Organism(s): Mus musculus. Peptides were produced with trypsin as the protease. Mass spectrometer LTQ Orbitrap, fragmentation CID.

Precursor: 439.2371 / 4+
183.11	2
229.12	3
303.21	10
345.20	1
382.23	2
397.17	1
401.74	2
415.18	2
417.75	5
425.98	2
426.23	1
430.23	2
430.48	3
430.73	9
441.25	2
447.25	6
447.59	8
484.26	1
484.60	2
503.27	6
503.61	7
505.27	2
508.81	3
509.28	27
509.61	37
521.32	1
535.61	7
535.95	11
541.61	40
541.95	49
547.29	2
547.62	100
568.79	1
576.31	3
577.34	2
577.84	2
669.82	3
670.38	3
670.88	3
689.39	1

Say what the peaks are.
303.21 = y2; 505.27 = y4; 576.31 = y5; 689.39 = y6; 345.20 = y6^2; 401.74 = y7^2; 508.81 = y9^2; 577.34 = y10^2; 670.38 = y11^2; 447.25 = y11^3; 509.28 = y13^3; 547.62 = y14^3; 229.12 = b2; 415.18 = b4; 397.17 = b4-H2O; 447.59 = y11^3 iso1; 509.61 = y13^3 iso1; 577.84 = y10^2 iso1; 670.88 = y11^2 iso1

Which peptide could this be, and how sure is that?
IN[+0.9840]GEWHTIILASDKR
Est. probability: 98%

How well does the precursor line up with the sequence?
From the calculated m/z, 439.2362, an error of +1.9 ppm follows.

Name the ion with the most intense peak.
m/z 547.62, ion y14^3, the last 14 residues (NGEWHTIILASDKR), charge 3+.

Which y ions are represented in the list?
y2, y4, y5, y6, y7, y9, y10, y11, y13 and y14.

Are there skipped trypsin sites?
The peptide has 1, after K14.